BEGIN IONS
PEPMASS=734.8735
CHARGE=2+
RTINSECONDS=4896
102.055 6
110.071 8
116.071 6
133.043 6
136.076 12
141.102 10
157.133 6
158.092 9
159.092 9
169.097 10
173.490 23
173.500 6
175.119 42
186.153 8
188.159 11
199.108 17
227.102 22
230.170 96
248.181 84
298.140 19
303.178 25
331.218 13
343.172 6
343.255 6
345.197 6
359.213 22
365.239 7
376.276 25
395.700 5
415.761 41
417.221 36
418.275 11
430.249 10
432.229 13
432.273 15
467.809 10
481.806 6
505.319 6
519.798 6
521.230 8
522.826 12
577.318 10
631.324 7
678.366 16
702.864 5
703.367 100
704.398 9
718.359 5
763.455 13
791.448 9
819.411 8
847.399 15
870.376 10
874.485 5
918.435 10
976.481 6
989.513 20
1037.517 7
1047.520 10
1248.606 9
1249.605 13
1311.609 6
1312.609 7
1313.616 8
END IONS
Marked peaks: 175.119 (y1 +R); 819.411 (y8); 1037.517 (y10 +AF); 432.229 (b2 +(tmt)-SD); 158.092 (y1-NH3); 703.367 (b5-H2O); 133.043 (imm(C(cam))); 230.170 (cleaved tag)
Top hit: (tmt)-SDAFASAC(cam)ALAR (very likely, 90%)
Molecular formula: C59[13C]4H102N17[15N]O20S
Theoretical neutral mass: 1467.7343 Da
Mass error: -1.3 ppm
Share of listed intensity explained: 28%
Observed mass: 1467.732 Da
Order not shown by the fragments: S1-D2, A3-F4, A5-A11

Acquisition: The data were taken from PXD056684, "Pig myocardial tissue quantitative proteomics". The sample originates from Sus scrofa domesticus. The sample: strain: Large White; material: myocardial tissue. Enzyme used for proteolysis: trypsin. Instrument: Orbitrap Fusion; fragmentation: HCD.